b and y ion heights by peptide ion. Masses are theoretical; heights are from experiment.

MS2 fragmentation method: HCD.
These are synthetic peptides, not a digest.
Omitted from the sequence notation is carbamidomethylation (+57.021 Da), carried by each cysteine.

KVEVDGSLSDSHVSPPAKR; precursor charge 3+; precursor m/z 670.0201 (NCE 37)
175.119	29	y(1)
228.171	6	b(2)
303.214	4	y(2)
446.262	6	y(8)²⁺
471.304	9	y(4)
489.778	9	y(9)²⁺
568.357	73	y(5)
627.802	7	b(12)²⁺
647.349	6	y(12)²⁺
655.389	100	y(6)
690.865	5	y(13)²⁺
719.376	20	y(14)²⁺
754.457	50	y(7)
776.889	16	y(15)²⁺
826.424	6	y(16)²⁺
828.446	4	b(8)
890.945	13	y(17)²⁺
940.479	5	y(18)²⁺
978.548	9	y(9)
1030.505	8	b(10)
1093.575	9	y(10)
1117.537	13	b(11)
1180.607	13	y(11)
1552.771	5	y(15)

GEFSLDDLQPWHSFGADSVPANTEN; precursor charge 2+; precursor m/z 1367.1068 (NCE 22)
477.194	4	y(4)
645.284	100	y(6)
744.352	3	y(7)
831.384	2	y(8)
877.394	3	b(8)
1005.452	8	b(9)
1044.969	2	b(19)²⁺
1074.470	2	y(11)
1129.013	3	b(21)²⁺
1186.035	4	b(22)²⁺
1236.559	3	b(23)²⁺
1301.080	7	b(24)²⁺
1728.761	5	y(16)

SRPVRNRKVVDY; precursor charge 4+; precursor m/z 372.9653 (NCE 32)
182.081	18	y(1)
244.140	4	b(2)
289.507	1	b(7)³⁺
297.108	3	y(2)
298.685	2	b(5)²⁺
332.205	11	b(8)³⁺
355.706	1	b(6)²⁺
365.228	6	b(9)³⁺
398.251	11	b(10)³⁺
433.757	6	b(7)²⁺
436.593	100	b(11)³⁺
440.262	1	b(4)
497.805	2	b(8)²⁺
547.339	4	b(9)²⁺

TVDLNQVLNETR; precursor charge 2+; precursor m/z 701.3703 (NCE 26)
175.119	32	y(1)
201.123	76	b(2)
276.167	22	y(2)
316.150	88	b(3)
405.209	15	y(3)
429.234	24	b(4)
430.235	5	y(7)²⁺
487.257	5	y(8)²⁺
519.252	60	y(4)
543.277	20	b(5)
543.799	5	y(9)²⁺
601.312	9	y(10)²⁺
632.336	100	y(5)
671.336	17	b(6)
731.405	73	y(6)
770.404	16	b(7)
859.463	60	y(7)
973.506	79	y(8)
1086.590	24	y(9)
1201.617	96	y(10)

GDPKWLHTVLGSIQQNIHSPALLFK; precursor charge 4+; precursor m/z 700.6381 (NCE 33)
147.113	95	y(1)
294.181	100	y(2)
407.265	51	y(3)
468.240	66	b(8)²⁺
520.349	19	y(4)
574.317	29	b(10)²⁺
634.362	20	y(11)²⁺
688.439	77	y(6)
697.367	53	b(6)
698.391	38	y(12)²⁺
775.471	66	y(7)
798.449	21	y(14)²⁺
826.960	78	y(15)²⁺
834.426	21	b(7)
883.502	67	y(16)²⁺
912.530	80	y(8)
983.560	27	y(18)²⁺
1025.614	21	y(9)
1034.542	17	b(9)
1139.657	27	y(10)

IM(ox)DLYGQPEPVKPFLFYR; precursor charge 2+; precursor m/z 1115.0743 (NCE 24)
175.119	15	y(1)
376.154	21	b(3)
485.251	9	y(3)
489.238	13	b(4)
652.301	8	b(5)
696.887	6	y(11)²⁺
789.427	17	y(13)²⁺
837.381	33	b(7)
842.456	35	y(6)
870.959	7	y(14)²⁺
927.501	40	y(15)²⁺
970.551	10	y(7)
985.015	13	y(16)²⁺
1166.672	29	y(9)
1259.598	9	b(11)
1392.767	100	y(11)
1577.848	19	y(13)

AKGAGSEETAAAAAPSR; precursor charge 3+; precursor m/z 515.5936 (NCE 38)
175.119	36	y(1)
180.106	10	y(3)²⁺
200.139	13	b(2)
257.161	4	b(3)
286.661	3	y(6)²⁺
359.204	63	y(3)
385.219	4	b(5)
430.241	60	y(4)
487.233	5	b(11)²⁺
501.278	100	y(5)
572.315	80	y(6)
601.294	11	b(7)
642.315	6	b(15)²⁺
643.352	68	y(7)
673.321	4	y(15)²⁺
685.831	18	b(16)²⁺
714.389	18	y(8)
730.337	12	b(8)
815.437	6	y(9)
831.384	17	b(9)
902.421	16	b(10)
973.458	9	b(11)

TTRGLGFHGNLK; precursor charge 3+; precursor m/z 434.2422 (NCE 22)
147.113	26	y(1)
260.197	3	y(2)
284.664	72	y(5)²⁺
358.198	18	y(6)²⁺
386.709	10	y(7)²⁺
431.261	82	y(4)
435.733	51	b(8)²⁺
464.243	11	b(9)²⁺
471.761	3	y(9)²⁺
521.265	90	b(10)²⁺
529.309	8	b(5)
568.320	39	y(5)
577.807	100	b(11)²⁺
586.331	38	b(6)
600.336	14	y(11)²⁺
715.389	4	y(6)
733.399	55	b(7)
772.410	3	y(7)

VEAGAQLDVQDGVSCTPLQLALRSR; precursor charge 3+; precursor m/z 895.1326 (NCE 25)
175.119	5	y(1)
229.118	70	b(2)
300.155	21	b(3)
301.690	4	y(5)²⁺
357.177	14	b(4)
358.232	3	y(6)²⁺
428.214	17	b(5)
527.330	6	y(9)²⁺
556.273	27	b(6)
577.854	4	y(10)²⁺
669.357	14	b(7)
701.385	17	y(12)²⁺
750.919	6	y(13)²⁺
779.430	45	y(14)²⁺
784.384	10	b(8)
836.944	34	y(15)²⁺
883.452	26	b(9)
900.973	58	y(16)²⁺
950.507	51	y(17)²⁺
1008.021	100	y(18)²⁺
1064.563	93	y(19)²⁺
1128.592	62	y(20)²⁺
1164.110	19	y(21)²⁺
1192.621	41	y(22)²⁺
1228.140	61	y(23)²⁺

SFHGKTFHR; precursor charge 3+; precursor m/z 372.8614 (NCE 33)
156.593	5	y(2)²⁺
175.119	100	y(1)
235.108	4	b(2)
312.178	22	y(2)
441.738	21	y(7)²⁺
459.246	16	y(3)
560.294	22	y(4)
688.389	9	y(5)
745.410	24	y(6)

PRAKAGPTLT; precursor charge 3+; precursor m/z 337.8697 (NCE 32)
120.066	100	y(1)
227.150	5	b(4)²⁺
233.150	3	y(2)
254.161	29	b(2)
262.669	5	b(5)²⁺
291.180	10	b(6)²⁺
339.706	6	b(7)²⁺
390.230	5	b(8)²⁺
446.772	1	b(9)²⁺
453.293	18	b(4)
524.330	10	b(5)
581.352	41	b(6)
779.452	2	b(8)

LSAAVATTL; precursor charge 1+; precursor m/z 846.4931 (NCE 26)
201.123	3	b(2)
233.150	13	y(2)
272.160	19	b(3)
334.197	11	y(3)
343.198	85	b(4)
405.234	10	y(4)
442.266	100	b(5)
504.303	23	y(5)
513.303	80	b(6)
575.340	7	y(6)
614.351	47	b(7)
646.377	5	y(7)
715.398	27	b(8)
733.409	2	y(8)

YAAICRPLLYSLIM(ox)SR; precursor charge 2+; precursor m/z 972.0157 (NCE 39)
175.119	68	y(1)
235.108	87	b(2)
262.151	29	y(2)
306.145	100	b(3)
419.229	9	b(4)
735.361	25	b(6)
1058.582	17	b(9)
1308.677	16	b(11)
1421.761	22	b(12)